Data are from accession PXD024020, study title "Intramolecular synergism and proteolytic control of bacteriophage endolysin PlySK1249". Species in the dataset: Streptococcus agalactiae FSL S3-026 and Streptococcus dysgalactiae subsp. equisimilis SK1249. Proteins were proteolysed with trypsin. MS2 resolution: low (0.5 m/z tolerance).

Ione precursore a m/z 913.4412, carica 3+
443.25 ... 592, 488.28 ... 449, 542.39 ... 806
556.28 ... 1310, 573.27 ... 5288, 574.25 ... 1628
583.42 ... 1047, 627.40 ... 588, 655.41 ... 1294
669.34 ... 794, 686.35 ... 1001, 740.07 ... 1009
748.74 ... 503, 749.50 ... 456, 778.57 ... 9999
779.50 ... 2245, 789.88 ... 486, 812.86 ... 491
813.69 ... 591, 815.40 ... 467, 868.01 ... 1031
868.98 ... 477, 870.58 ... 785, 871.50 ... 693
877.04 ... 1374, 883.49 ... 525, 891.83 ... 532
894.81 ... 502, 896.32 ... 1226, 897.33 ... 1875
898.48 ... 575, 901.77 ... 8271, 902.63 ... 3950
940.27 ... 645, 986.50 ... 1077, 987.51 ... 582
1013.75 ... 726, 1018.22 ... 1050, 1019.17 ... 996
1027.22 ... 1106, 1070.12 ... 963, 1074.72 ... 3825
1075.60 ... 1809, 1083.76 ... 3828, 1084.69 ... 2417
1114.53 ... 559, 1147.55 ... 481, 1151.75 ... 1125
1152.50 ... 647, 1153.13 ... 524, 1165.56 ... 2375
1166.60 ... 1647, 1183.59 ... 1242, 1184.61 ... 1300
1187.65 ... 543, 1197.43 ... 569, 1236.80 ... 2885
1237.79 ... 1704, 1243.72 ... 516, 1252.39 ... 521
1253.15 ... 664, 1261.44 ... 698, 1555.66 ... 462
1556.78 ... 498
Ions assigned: y5 = 573.27, y6 = 686.35, y7 = 815.40, y9 = 986.50, y10 = 1114.53, y14 = 1555.66, y14^2+ = 778.57, y17^2+ = 940.27, y18^2+ = 1013.75, y19^2+ = 1070.12, y20^2+ = 1151.75, y22^2+ = 1236.80, y23^3+ = 870.58, b10 = 1183.59, b14^2+ = 812.86, b14^3+ = 542.39, b15^2+ = 877.04, b18^2+ = 1027.22, b19^2+ = 1083.76, b22^2+ = 1261.44, y5-17 = 556.28, y6-17 = 669.34, b10-18 = 1165.56, b13-18^2+ = 740.07, b15-18^2+ = 868.01, b18-18^2+ = 1018.22, b19-18^2+ = 1074.72, b21-18^2+ = 1187.65, y5 iso1 = 574.25, y9 iso1 = 987.51, b10-18 iso1 = 1166.60, y14 iso1 = 1556.78
Sequence: EHGIYLFHSVPTDQQGNEIPEEAK (99%)
Modifications: none | Chemical formula: C121H180N32O41 | Calculated mass: 2737.2984 Da | Precursor error: +1.2 ppm | Backbone bonds with an ion: 13 of 23 | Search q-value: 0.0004 | Protein: D-alanyl-D-alanine carboxypeptidase (ykuD, A0AB74H6L7) | Organism: Streptococcus agalactiae | Precursor neutral mass: 2737.302 Da